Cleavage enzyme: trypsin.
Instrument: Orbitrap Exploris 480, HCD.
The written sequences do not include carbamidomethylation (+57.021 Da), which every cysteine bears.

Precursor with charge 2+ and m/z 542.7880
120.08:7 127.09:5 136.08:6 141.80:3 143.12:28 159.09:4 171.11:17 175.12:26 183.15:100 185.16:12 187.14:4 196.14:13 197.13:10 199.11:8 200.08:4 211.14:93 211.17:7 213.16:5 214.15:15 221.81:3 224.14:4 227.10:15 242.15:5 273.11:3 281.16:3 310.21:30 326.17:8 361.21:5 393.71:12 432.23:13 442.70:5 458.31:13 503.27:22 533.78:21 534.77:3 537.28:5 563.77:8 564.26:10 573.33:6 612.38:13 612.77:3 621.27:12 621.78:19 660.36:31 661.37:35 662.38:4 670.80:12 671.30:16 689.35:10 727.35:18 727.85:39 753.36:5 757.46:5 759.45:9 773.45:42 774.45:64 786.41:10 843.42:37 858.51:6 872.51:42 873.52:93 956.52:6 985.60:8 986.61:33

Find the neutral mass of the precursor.
(m/z − 1.00728) × 2 = 1083.561 Da.

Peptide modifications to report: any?
No reportable modification.

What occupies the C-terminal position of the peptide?
Arginine (R).

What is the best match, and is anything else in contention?
QLGPWAAWR - almost certain

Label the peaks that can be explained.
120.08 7 unassigned
127.09 5 unassigned
136.08 6 unassigned
141.80 3 unassigned
143.12 28 unassigned
159.09 4 Imm-W
171.11 17 unassigned
175.12 26 y1
183.15 100 unassigned
185.16 12 unassigned
187.14 4 unassigned
196.14 13 unassigned
197.13 10 unassigned
199.11 8 unassigned
200.08 4 unassigned
211.14 93 unassigned
211.17 7 unassigned
213.16 5 unassigned
214.15 15 a2
221.81 3 unassigned
224.14 4 b2-H2O
227.10 15 unassigned
242.15 5 b2
273.11 3 unassigned
281.16 3 b3-H2O
310.21 30 unassigned
326.17 8 unassigned
361.21 5 unassigned
393.71 12 y6²⁺
432.23 13 y3
442.70 5 unassigned
458.31 13 unassigned
503.27 22 y4
533.78 21 parent-H2O²⁺
534.77 3 unassigned
537.28 5 unassigned
563.77 8 unassigned
564.26 10 unassigned
573.33 6 unassigned
612.38 13 unassigned
612.77 3 unassigned
621.27 12 unassigned
621.78 19 unassigned
660.36 31 unassigned
661.37 35 unassigned
662.38 4 unassigned
670.80 12 unassigned
671.30 16 unassigned
689.35 10 y5
727.35 18 unassigned
727.85 39 unassigned
753.36 5 unassigned
757.46 5 unassigned
759.45 9 unassigned
773.45 42 unassigned
774.45 64 unassigned
786.41 10 y6
843.42 37 y7
858.51 6 unassigned
872.51 42 unassigned
873.52 93 unassigned
956.52 6 y8
985.60 8 unassigned
986.61 33 unassigned

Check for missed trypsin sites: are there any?
No missed cleavages.

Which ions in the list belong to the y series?
y1, y3, y4, y5, y6, y7 and y8.